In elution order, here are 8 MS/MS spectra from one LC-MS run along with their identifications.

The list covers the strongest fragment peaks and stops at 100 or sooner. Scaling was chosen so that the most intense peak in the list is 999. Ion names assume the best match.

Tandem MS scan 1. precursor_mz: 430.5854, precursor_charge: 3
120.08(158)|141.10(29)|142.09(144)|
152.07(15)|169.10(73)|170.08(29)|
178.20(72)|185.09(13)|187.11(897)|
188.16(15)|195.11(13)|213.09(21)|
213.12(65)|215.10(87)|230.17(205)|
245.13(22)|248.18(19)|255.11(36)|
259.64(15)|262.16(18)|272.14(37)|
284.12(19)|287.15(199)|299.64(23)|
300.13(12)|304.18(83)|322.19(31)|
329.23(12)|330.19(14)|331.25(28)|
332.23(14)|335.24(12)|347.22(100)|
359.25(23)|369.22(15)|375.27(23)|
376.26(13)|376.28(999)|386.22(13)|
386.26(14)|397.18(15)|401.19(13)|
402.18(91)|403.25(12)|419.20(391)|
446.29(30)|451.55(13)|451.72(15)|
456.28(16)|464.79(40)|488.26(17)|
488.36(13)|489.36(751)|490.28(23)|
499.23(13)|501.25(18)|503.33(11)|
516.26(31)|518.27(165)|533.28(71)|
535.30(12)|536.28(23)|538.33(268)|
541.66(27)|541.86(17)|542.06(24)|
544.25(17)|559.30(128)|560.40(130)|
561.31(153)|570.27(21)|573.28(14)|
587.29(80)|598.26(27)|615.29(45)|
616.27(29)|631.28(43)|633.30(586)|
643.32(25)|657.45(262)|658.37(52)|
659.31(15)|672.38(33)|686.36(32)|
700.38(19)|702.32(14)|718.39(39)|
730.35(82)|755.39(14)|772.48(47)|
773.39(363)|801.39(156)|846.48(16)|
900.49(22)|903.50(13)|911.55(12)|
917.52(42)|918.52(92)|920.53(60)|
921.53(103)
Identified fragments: y1+ at 376.28, y2+ at 489.36, y3+ at 560.40, y4+ at 657.45, y4++ at 329.23, y5+ at 772.48, y6++ at 464.79, y7++ at 538.33, b2+ at 215.10, b4+ at 518.27, b4++ at 259.64, b5+ at 633.30, b6+ at 730.35, b7+ at 801.39, y1-NH3+ at 359.25, y6-NH3+ at 911.55, y6-NH3++ at 456.28, b4-NH3+ at 501.25, b5-H2O+ at 615.29, b5-NH3+ at 616.27, a2+ at 187.11, a4+ at 490.28, a7+ at 773.39, int(PA-CO) at 141.10, int(PA) at 169.10, int(DP-CO) at 185.09, int(DP) at 213.09, int(RD) at 272.14, int(DPA) at 284.12, int(FR) at 304.18, int(VFR) at 403.25, int(FRD) at 419.20, int(FRDP) at 516.26, imm. F at 120.08, cleaved tag at 230.17
Match: DVFRDPALK[TMT6plex], 0.99
Explained intensity: 71%
Protein match: Large ribosomal subunit protein eL27 (Rpl27, P61358)
Protein's organism: Mus musculus

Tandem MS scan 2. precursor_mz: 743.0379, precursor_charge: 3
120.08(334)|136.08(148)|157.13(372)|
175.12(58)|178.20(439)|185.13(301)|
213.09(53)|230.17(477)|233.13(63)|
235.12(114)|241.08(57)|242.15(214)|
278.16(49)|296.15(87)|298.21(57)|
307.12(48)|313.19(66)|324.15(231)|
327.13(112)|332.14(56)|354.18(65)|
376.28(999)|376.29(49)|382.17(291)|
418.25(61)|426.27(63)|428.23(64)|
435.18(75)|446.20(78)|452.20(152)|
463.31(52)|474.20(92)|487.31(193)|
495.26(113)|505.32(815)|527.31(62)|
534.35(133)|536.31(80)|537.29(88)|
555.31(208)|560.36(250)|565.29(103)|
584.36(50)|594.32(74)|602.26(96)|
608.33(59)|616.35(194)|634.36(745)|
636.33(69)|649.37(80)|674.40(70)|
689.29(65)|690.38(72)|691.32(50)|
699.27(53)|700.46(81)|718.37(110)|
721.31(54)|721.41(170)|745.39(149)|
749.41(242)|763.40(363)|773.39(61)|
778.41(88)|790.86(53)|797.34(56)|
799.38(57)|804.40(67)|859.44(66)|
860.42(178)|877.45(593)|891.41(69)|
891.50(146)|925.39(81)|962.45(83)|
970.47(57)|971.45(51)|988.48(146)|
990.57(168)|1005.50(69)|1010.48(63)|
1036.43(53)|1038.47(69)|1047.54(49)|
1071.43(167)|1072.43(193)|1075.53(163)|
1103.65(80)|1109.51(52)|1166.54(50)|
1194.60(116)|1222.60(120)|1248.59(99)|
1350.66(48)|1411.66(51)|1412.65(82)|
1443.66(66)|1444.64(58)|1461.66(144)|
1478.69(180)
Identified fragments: y1+ at 376.28, y2+ at 505.32, y3+ at 634.36, y4+ at 763.40, y5+ at 877.45, y6+ at 1005.50, y9++ at 691.32, y10+ at 1478.69, b2+ at 185.13, b3+ at 298.21, b4+ at 426.27, b6+ at 749.41, b9+ at 1075.53, b10+ at 1222.60, b11+ at 1350.66, y2-H2O+ at 487.31, y3-H2O+ at 616.35, y4-H2O+ at 745.39, y5-H2O+ at 859.44, y5-NH3+ at 860.42, y6-NH3+ at 988.48, y10-NH3+ at 1461.66, y11-H2O++ at 799.38, a2+ at 157.13, a6+ at 721.41, a9+ at 1047.54, a10+ at 1194.60, int(PD) at 213.09, int(HP) at 235.12, int(LQ) at 242.15, int(WH-CO) at 296.15, int(ALQ) at 313.19, int(WH) at 324.15, int(PDN) at 327.13, int(LQW) at 428.23, int(QWH) at 452.20, int(PDNF) at 474.20, int(LQWH) at 565.29, int(PDNFQ) at 602.26, imm. F at 120.08, cleaved tag at 230.17
Match: LALQWHPDNFQNEEEK[TMT6plex], 0.99
Explained intensity: 62%
Protein match: DnaJ homolog subfamily C member 3 (Dnajc3, Q91YW3)
Protein's organism: Mus musculus

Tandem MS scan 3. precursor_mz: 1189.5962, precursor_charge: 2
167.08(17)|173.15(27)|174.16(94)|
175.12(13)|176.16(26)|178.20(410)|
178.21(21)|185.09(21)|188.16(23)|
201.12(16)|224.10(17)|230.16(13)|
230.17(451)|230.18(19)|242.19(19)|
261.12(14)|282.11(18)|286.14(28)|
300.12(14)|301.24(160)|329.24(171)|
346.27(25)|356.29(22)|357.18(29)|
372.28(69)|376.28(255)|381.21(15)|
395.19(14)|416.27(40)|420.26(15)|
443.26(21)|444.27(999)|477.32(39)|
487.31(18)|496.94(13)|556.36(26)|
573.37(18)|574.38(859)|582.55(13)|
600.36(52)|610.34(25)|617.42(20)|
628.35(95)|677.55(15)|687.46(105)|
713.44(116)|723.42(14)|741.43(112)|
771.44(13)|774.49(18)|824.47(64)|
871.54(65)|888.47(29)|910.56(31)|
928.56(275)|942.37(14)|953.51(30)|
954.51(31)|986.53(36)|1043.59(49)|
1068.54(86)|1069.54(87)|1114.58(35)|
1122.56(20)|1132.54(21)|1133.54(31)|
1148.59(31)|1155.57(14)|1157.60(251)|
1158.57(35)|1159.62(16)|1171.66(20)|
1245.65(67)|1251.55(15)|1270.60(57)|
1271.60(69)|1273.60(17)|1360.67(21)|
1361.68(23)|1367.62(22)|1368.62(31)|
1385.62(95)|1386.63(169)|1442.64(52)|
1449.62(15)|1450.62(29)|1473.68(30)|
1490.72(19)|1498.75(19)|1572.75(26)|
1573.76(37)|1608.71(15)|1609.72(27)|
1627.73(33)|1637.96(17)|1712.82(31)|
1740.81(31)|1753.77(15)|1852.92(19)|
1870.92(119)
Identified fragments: y1+ at 376.28, y2+ at 477.32, y3+ at 574.38, y4+ at 687.46, y5+ at 774.49, y6+ at 871.54, y7+ at 928.56, y8+ at 1043.59, y10+ at 1245.65, y11+ at 1360.67, b1+ at 329.24, b2+ at 444.27, b4+ at 628.35, b5+ at 741.43, b6+ at 888.47, b8+ at 1132.54, b11+ at 1449.62, y3-H2O+ at 556.36, y7-H2O+ at 910.56, y13-CH4SO+ at 1572.75, b4-H2O+ at 610.34, b5-H2O+ at 723.42, b6-CH4SO+ at 824.47, b7-CH4SO+ at 953.51, b8-CH4SO+ at 1068.54, b9-CH4SO+ at 1155.57, b10-CH4SO+ at 1270.60, b11-CH4SO+ at 1385.62, b12-CH4SO+ at 1442.64, a1+ at 301.24, a2+ at 416.27, a4+ at 600.36, a5+ at 713.44, int(PS-H2O) at 167.08, int(PS) at 185.09, int(SL) at 201.12, int(DPS-H2O) at 282.11, int(DPS) at 300.12, cleaved tag at 230.17, b7-CH4SO+ isotope at 954.51, b8-CH4SO+ isotope at 1069.54, b8+ isotope at 1133.54, b10-CH4SO+ isotope at 1271.60, y11+ isotope at 1361.68, b11-CH4SO+ isotope at 1386.63, b11+ isotope at 1450.62, y13-CH4SO+ isotope at 1573.76
Match: [TMT6plex]-VDPSLM[Oxidation]EDSDDGPSLPTK[TMT6plex] as its M+1 isotope, 0.99
Explained intensity: 72%
Protein match: Protein RER1 (Rer1, Q9CQU3)
Protein's organism: Mus musculus

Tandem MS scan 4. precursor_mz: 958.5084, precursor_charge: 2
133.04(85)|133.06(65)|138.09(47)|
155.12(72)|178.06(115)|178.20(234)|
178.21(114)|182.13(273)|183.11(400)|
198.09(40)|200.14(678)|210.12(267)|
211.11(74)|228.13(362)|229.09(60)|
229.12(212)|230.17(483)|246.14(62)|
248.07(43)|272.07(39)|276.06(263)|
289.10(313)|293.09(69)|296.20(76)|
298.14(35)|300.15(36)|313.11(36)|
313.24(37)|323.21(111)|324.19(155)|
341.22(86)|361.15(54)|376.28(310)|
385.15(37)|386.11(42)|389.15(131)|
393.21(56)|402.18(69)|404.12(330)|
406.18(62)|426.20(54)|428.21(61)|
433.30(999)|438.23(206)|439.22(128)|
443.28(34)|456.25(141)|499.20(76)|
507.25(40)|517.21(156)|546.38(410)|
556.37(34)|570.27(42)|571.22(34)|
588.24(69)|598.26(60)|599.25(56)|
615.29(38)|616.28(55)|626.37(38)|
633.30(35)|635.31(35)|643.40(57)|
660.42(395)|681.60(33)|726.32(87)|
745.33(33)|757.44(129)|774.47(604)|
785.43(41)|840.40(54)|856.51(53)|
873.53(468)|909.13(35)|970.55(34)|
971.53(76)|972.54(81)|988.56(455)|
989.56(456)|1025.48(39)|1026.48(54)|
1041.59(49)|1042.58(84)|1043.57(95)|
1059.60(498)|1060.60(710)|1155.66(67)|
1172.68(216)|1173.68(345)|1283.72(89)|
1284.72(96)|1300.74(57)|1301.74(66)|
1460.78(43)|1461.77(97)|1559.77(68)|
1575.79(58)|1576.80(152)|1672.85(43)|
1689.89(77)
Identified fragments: y1+ at 376.28, y2+ at 433.30, y3+ at 546.38, y4+ at 660.42, y5+ at 774.47, y6+ at 873.53, y7+ at 988.56, y8+ at 1059.60, y9+ at 1172.68, y10+ at 1300.74, y11+ at 1460.78, y12+ at 1575.79, b2+ at 228.13, b3+ at 341.22, b4+ at 456.25, b5+ at 616.28, y4-NH3+ at 643.40, y5-NH3+ at 757.44, y6-NH3+ at 856.51, y7-H2O+ at 970.55, y7-NH3+ at 971.53, y8-H2O+ at 1041.59, y8-NH3+ at 1042.58, y9-NH3+ at 1155.66, y10-NH3+ at 1283.72, b2-H2O+ at 210.12, b2-NH3+ at 211.11, b3-H2O+ at 323.21, b3-NH3+ at 324.19, b4-H2O+ at 438.23, b4-NH3+ at 439.22, b5-H2O+ at 598.26, b5-NH3+ at 599.25, b6-H2O+ at 726.32, b7-NH3+ at 840.40, b9-H2O+ at 1025.48, a2+ at 200.14, int(NN) at 229.09, int(ID) at 229.12, int(DC[Carbamidomethyl]-CO) at 248.07, int(DC[Carbamidomethyl]) at 276.06, int(C[Carbamidomethyl]Q) at 289.10, int(LAD) at 300.15, int(IDC[Carbamidomethyl]) at 389.15, int(C[Carbamidomethyl]QL) at 402.18, int(DC[Carbamidomethyl]Q) at 404.12, int(QLAD) at 428.21, int(IDC[Carbamidomethyl]Q) at 517.21, imm. C(cam) at 133.04, cleaved tag at 230.17, y7-NH3+ isotope at 972.54, y7+ isotope at 989.56, y8-NH3+ isotope at 1043.57, y10-NH3+ isotope at 1284.72, y10+ isotope at 1301.74
Match: QVIDC[Carbamidomethyl]QLADVNNLGK[TMT6plex], 0.99
Explained intensity: 72%
Protein match: Cytosol aminopeptidase (Lap3, Q9CPY7)
Protein's organism: Mus musculus

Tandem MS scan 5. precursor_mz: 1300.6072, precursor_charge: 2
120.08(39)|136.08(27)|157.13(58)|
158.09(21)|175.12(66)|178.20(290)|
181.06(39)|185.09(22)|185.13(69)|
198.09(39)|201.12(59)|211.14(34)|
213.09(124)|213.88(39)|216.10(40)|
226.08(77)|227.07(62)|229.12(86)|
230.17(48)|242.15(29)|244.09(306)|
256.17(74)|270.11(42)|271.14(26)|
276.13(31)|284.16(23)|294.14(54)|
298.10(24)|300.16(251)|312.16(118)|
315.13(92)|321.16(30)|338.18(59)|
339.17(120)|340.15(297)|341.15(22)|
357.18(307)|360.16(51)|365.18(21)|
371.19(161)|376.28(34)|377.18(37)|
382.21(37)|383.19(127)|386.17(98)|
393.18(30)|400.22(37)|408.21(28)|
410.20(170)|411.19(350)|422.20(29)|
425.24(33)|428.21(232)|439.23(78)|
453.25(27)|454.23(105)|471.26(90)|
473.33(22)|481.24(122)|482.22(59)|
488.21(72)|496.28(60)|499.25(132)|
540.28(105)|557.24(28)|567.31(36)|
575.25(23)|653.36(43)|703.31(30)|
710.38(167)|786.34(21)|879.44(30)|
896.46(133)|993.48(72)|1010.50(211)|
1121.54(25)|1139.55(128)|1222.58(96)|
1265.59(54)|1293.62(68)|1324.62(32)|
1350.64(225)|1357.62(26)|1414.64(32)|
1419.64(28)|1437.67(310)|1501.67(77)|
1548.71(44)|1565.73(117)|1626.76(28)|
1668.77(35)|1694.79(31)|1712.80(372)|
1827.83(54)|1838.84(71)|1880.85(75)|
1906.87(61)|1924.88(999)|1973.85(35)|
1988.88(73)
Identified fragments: y1+ at 175.12, y2+ at 338.18, y3+ at 439.23, y4+ at 540.28, y5+ at 653.36, y6+ at 710.38, y7+ at 896.46, y8+ at 1010.50, y9+ at 1139.55, y11+ at 1357.62, y12+ at 1414.64, y13+ at 1501.67, y17+ at 1988.88, b2+ at 244.09, b3+ at 357.18, b4+ at 428.21, b5+ at 499.25, y1-NH3+ at 158.09, y2-NH3+ at 321.16, y3-NH3+ at 422.20, y7-NH3+ at 879.44, y8-NH3+ at 993.48, y9-H2O+ at 1121.54, y10-CH4SO+ at 1222.58, y11-CH4SO+ at 1293.62, y12-CH4SO+ at 1350.64, y13-CH4SO+ at 1437.67, y14-CH4SO+ at 1565.73, y15-CH4SO+ at 1712.80, y16-CH4SO+ at 1827.83, y17-CH4SO+ at 1924.88, b2-H2O+ at 226.08, b2-NH3+ at 227.07, b3-H2O+ at 339.17, b3-NH3+ at 340.15, b4-H2O+ at 410.20, b4-NH3+ at 411.19, b5-H2O+ at 481.24, b5-NH3+ at 482.22, a2+ at 216.10, a4+ at 400.22, a5+ at 471.26, int(LAA) at 256.17, int(DLA) at 300.16, int(PDF) at 360.16, int(DLAA) at 371.19, int(PDFQ) at 488.21, int(PDFQS) at 575.25, imm. F at 120.08, imm. Y at 136.08
Match: QDLAAIPDFQSGAM[Oxidation]ENWGLTTYR, 0.99
Explained intensity: 72%

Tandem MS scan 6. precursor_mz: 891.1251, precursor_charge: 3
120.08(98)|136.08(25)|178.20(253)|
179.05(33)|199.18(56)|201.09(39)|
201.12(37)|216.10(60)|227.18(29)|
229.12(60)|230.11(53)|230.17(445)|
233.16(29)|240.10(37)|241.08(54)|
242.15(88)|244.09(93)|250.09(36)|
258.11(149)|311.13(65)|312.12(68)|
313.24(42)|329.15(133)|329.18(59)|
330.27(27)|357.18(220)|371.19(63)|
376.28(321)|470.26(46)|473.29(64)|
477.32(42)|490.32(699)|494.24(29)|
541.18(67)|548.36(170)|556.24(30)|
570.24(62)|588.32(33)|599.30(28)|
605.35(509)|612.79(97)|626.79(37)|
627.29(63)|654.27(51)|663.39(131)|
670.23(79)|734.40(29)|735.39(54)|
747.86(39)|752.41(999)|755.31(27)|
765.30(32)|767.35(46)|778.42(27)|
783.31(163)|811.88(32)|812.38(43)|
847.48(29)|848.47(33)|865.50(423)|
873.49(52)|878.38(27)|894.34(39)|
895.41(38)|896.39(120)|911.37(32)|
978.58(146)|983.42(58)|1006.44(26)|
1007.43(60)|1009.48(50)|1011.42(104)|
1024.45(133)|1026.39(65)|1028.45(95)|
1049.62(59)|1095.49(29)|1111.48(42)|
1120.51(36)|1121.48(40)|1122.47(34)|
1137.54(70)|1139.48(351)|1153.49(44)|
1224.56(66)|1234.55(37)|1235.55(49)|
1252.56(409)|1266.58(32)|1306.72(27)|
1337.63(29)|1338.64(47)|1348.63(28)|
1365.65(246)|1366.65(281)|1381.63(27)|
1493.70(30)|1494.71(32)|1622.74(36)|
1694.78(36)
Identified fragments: y1+ at 376.28, y2+ at 490.32, y3+ at 605.35, y4+ at 752.41, y5+ at 865.50, y6+ at 978.58, y7+ at 1049.62, y9+ at 1306.72, b2+ at 229.12, b3+ at 357.18, b4+ at 470.26, b5+ at 599.30, b8+ at 1011.42, b9+ at 1139.48, b9++ at 570.24, b10+ at 1252.56, b10++ at 626.79, b11+ at 1365.65, b12+ at 1493.70, b13+ at 1622.74, b13++ at 811.88, y2-NH3+ at 473.29, y3-NH3+ at 588.32, y4-H2O+ at 734.40, y4-NH3+ at 735.39, y5-NH3+ at 848.47, b9-H2O+ at 1121.48, b10-H2O+ at 1234.55, a2+ at 201.12, a3+ at 329.18, a8+ at 983.42, a9+ at 1111.48, a10+ at 1224.56, int(LI-CO) at 199.18, int(EA) at 201.09, int(DQ-CO) at 216.10, int(LI) at 227.18, int(QE-CO) at 230.11, int(QE-H2O) at 240.10, int(QL) at 242.15, int(DQ) at 244.09, int(QE) at 258.11, int(QEA-H2O) at 311.13, int(QEA) at 329.15, int(QLE) at 371.19, int(DHQL) at 494.24, int(C[Carbamidomethyl]DHQ) at 541.18, imm. F at 120.08, cleaved tag at 230.17, b13++ isotope at 812.38, b10-H2O+ isotope at 1235.55, b11+ isotope at 1366.65, b12+ isotope at 1494.71
Match: IDQLEC[Carbamidomethyl]DHQLIQEALIFDNK[TMT6plex], 0.95
Explained intensity: 73%
Protein match: Alpha-actinin-1 (Actn1, Q7TPR4)
Protein's organism: Mus musculus

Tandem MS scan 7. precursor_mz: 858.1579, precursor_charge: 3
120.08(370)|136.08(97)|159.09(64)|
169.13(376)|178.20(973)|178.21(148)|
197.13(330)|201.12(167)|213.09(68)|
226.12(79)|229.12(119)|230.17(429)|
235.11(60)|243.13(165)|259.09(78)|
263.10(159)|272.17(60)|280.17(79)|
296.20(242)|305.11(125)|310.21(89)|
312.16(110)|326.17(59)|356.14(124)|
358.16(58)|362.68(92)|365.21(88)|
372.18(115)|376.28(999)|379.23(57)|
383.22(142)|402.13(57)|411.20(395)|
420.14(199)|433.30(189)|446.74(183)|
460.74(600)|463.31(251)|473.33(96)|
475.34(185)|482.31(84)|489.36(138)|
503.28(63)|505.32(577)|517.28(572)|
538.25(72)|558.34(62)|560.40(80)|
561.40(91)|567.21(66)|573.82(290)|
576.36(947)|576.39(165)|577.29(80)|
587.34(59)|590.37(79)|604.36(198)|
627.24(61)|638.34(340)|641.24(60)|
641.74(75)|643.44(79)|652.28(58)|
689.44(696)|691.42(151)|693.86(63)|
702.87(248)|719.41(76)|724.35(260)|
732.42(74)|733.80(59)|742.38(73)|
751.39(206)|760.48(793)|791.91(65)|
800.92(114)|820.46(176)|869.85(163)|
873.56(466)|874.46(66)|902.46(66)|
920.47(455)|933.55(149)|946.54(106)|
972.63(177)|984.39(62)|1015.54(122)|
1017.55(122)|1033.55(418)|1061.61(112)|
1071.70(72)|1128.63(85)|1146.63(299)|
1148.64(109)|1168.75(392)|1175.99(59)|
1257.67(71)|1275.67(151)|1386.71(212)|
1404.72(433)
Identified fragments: y1+ at 376.28, y2+ at 505.32, y3+ at 576.36, y4+ at 689.44, y5+ at 760.48, y6+ at 873.56, y7+ at 972.63, y8+ at 1071.70, y9+ at 1168.75, b1+ at 383.22, b4+ at 724.35, b4++ at 362.68, b5++ at 411.20, b6+ at 920.47, b6++ at 460.74, b7+ at 1033.55, b7++ at 517.28, b8+ at 1146.63, b8++ at 573.82, b9+ at 1275.67, b9++ at 638.34, b10+ at 1404.72, b10++ at 702.87, b11++ at 751.39, b12++ at 800.92, y3-H2O+ at 558.34, y3-NH3++ at 280.17, b3-H2O+ at 577.29, b6-H2O+ at 902.46, b7-H2O+ at 1015.54, b8-H2O+ at 1128.63, b9-H2O+ at 1257.67, b10-H2O+ at 1386.71, b10-H2O++ at 693.86, b11-H2O++ at 742.38, b12-H2O++ at 791.91, int(PV-CO) at 169.13, int(PV) at 197.13, int(PD) at 213.09, int(LE) at 243.13, int(EE) at 259.09, int(PVV) at 296.20, int(PVL) at 310.21, int(EPV) at 326.17, int(EEP) at 356.14, int(LEE) at 372.18, int(PDEPV) at 538.25, cleaved tag at 230.17
Match: [TMT6plex]-H[Oxidation]PDEPVLLEEPVVLALAEK[TMT6plex], 0.90
Explained intensity: 66%
Protein match: Aldo-keto reductase family 1 member A1 (Akr1a1, Q9JII6)
Protein's organism: Mus musculus

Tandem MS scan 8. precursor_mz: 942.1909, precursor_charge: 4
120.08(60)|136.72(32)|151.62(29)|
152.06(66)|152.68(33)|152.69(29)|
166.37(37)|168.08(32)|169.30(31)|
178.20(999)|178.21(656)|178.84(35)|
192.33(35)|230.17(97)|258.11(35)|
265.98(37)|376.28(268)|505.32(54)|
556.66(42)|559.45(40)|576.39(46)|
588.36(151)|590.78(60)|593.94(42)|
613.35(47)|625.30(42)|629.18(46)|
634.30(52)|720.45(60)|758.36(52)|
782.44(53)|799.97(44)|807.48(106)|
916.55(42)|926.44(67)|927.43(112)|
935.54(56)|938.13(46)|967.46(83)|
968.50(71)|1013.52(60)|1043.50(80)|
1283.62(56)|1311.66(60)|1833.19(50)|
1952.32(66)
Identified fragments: y1+ at 376.28, y3+ at 588.36, y5+ at 782.44, y7+ at 968.50, b8+ at 1043.50, b9++ at 590.78, b10++ at 634.30, b16++ at 927.43, b10-H2O++ at 625.30, int(EGA) at 258.11, imm. F at 120.08, cleaved tag at 230.17
Match: [TMT6plex]-GPVDGLC[Carbamidomethyl]DHSLSEEGAFM[Oxidation]FTSESVGEGHPDK[TMT6plex], 0.90
Explained intensity: 25%
Protein match: S-adenosylmethionine synthase isoform type-1 (Mat1a, Q91X83)
Protein's organism: Mus musculus

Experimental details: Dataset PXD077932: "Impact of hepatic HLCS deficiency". Taxonomy: Mus musculus. Experimental condition: run type: fraction series; material: liver; genotype: Hlcs floxed; time: 24 h fasted; tmt mix: eGFP-injected control and iCre-injected Hlcs liver knockout; fraction: 18. The peptides come from proteins digested with trypsin. Mass spectrometer: Orbitrap Fusion Lumos. Fragmentation method: HCD.